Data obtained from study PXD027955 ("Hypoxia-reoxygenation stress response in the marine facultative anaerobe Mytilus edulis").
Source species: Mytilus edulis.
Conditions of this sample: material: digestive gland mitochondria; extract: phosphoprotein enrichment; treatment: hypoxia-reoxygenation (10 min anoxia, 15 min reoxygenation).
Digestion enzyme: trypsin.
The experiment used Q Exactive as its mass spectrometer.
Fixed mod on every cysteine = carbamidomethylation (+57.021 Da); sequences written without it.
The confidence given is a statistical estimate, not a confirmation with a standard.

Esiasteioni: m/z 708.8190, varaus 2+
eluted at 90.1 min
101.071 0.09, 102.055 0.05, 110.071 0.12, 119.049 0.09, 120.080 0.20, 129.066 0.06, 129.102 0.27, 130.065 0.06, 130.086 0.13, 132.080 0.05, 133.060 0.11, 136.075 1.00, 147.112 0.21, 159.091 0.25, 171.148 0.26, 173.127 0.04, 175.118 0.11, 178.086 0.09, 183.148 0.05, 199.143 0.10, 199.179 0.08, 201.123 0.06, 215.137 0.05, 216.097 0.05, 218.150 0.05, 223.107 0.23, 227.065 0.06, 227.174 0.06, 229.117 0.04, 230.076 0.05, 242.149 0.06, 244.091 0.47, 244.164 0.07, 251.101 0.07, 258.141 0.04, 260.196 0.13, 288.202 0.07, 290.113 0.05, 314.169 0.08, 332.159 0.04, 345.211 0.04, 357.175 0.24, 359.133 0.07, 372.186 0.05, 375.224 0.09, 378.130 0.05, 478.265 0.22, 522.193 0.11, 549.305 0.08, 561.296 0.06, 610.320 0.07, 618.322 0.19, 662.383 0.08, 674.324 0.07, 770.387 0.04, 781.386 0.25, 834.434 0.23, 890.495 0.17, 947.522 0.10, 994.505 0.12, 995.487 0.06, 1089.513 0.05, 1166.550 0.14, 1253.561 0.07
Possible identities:
1. YSGDGGVYGWDIK - 90%
Modified residues: none
Chemical formula: C65H89N15O21
Share of listed intensity explained: 45%
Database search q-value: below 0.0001
Order taken from the database: G3-D4, G5-V7
Peak identities: y1 147.112; y2 260.196; y3 375.224; y4 561.296; y5 618.322; y6 781.386; y9 994.505; y11 1166.550; y12 1253.561; b2 251.101; y1-H2O 129.102; y1-NH3 130.086; b3-H2O 290.113; a2 223.107; int. GDG 230.076; int. GWD 359.133; int. YGWD 522.193; immonium Y 136.075; immonium W 159.091
Further peaks fit a co-eluting peptide: DQLLLGPTYATPK [z=2] - b2 244.091; y2 244.164; y3 345.211; b3 357.175; y8 834.434; y9 947.522